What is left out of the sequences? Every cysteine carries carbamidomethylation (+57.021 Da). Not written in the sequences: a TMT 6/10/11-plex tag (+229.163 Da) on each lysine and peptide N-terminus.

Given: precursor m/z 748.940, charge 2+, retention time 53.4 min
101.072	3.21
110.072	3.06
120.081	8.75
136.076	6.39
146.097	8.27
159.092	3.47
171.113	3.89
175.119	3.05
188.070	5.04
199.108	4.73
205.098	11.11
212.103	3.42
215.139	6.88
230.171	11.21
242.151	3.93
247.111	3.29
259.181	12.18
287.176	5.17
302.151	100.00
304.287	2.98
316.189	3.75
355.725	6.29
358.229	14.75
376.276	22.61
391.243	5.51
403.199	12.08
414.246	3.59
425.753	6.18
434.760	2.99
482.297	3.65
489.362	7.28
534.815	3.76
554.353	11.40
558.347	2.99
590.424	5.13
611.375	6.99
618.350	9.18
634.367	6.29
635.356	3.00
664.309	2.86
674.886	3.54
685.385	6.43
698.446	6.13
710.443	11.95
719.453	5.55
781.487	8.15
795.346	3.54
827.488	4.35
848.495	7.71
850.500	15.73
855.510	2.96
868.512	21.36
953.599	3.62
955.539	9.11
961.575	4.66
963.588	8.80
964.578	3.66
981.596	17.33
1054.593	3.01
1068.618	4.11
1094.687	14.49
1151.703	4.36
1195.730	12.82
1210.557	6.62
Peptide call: QPVGVASIITPW
Match probability: 99%
Modified residues: only the fixed ones
Chemical formula: C68[13C]4H114N15[15N]O18
Bond coverage: 10 of 11
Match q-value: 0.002
Termini: one end was not made by the enzyme
Residues whose order the peaks leave open: P2-V3
Labelled peaks: 101.072 is Imm-Q, 159.092 is Imm-W, 171.113 is VA internal, 199.108 is TP internal, 205.098 is y1, 215.139 is IT internal, 230.171 is intact tag, 302.151 is y2, 358.229 is b1, 403.199 is y3, 554.353 is b3, 611.375 is b4, 710.443 is b5, 781.487 is b6, 850.500 is b7-18, 868.512 is b7, 953.599 is a8, 963.588 is b8-18, 964.578 is b8-17, 981.596 is b8, 1094.687 is b9, 1195.730 is b10

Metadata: The analysed material came from Rattus norvegicus. Sample details: material: adenohypophysis; multiplexed conditions: negative control and GnRH (gonadorelin) treated. Proteolytic enzyme: trypsin. The instrument was Q Exactive HF, and the fragmentation method was HCD.